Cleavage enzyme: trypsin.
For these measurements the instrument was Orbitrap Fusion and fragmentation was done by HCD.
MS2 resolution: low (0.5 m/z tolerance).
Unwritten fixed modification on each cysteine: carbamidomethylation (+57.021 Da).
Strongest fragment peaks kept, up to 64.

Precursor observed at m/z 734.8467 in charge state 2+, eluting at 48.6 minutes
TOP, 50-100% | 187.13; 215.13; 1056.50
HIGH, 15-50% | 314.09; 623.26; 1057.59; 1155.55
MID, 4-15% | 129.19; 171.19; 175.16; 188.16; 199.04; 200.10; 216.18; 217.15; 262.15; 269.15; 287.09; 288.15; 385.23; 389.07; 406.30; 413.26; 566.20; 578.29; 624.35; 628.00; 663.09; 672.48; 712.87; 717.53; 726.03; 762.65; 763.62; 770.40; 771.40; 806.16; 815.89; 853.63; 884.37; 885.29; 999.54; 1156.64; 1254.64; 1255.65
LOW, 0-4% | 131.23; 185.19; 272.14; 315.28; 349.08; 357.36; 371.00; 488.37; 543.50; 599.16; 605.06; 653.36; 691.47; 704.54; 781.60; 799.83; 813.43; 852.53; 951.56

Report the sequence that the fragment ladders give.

Taking the precursor at m/z 734.8467 with its charge of 2+, we get a neutral mass of 1467.679 Da.

y ladder, starting at 19.018 for water plus a proton, read from the C-terminus:
y1 175.16: +156.14 = R
y2 262.15: +86.99 = S
y4 406.30: +144.15 = possibly G + S (order not shown)
y5 566.20: +159.90 = C(+57.02)
y6 623.26: +57.06 = G
y7 770.40: +147.14 = F
y8 884.37: +113.97 = N
y9 999.54: +115.17 = D
y10 1056.50: +56.96 = G
y11 1155.55: +99.05 = V
y12 1254.64: +99.09 = V
From the last y ion to the intact peptide (MH+): 214.05 = possibly D + V, or L/I + T (order not shown)

From the N-terminus, the b series, with one proton (1.007) as its origin:
b2 215.13: +214.12 = possibly D + V, or L/I + T (order not shown)
b3 314.09: +98.96 = V
b4 413.26: +99.17 = V

Combined: {214.12}VVGDNFGC{144.15}SR. These steps give only the mass of each gap.

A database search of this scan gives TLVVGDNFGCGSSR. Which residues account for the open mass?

214.12 Da is TL, whose residues add up to 214.132.
144.15 Da is GS, whose residues add up to 144.053.
Calculated mass 1467.678 Da; observed 1467.679 Da.

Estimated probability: 0.99
Identified fragments: y1 175.16, y2 262.15, y4 406.30, y5 566.20, y6 623.26, y7 770.40, y8 884.37, y9 999.54, y10 1056.50, y11 1155.55, y11(2+) 578.29, y12 1254.64, y12(2+) 628.00, b2 215.13, b3 314.09, b4 413.26, a2 187.13, precursor-H2O(2+) 726.03, y6 M+1 624.35, y7 M+1 771.40, y8 M+1 885.29, y10 M+1 1057.59, y11 M+1 1156.64, y12 M+1 1255.65